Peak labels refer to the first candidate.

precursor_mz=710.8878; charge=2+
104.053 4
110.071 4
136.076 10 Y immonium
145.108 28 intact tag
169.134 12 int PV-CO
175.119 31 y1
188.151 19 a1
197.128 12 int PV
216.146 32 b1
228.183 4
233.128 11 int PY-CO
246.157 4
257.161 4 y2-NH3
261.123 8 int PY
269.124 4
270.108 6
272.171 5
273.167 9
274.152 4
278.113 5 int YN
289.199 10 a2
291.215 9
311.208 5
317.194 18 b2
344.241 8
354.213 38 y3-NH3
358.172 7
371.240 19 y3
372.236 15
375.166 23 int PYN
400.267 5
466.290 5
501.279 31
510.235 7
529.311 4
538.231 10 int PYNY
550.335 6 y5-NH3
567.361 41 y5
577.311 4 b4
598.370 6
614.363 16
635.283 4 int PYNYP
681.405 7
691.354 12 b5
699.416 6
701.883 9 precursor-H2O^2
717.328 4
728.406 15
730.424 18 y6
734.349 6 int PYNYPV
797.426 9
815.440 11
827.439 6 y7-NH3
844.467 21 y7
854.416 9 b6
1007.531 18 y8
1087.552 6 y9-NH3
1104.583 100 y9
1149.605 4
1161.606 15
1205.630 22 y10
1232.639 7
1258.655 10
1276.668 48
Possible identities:
* [iTRAQ4plex]-ATPYNYPVPVR (confidence 99%)
Modifications: an iTRAQ 4-plex tag on the N-terminus
Theoretical neutral mass: 1419.7632 Da
Mass error: -1.5 ppm
Bonds covered: 8 of 10
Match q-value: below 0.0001
Species: Mus musculus
Order not shown by the fragments: P7-V8, P9-V10

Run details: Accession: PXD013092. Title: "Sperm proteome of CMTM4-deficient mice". This sample is of Mus musculus origin. Conditions of this sample: material: sperm; itraq mix: Cmtm4 knockout and wild type. The protease used was trypsin. For these measurements the instrument was Q Exactive.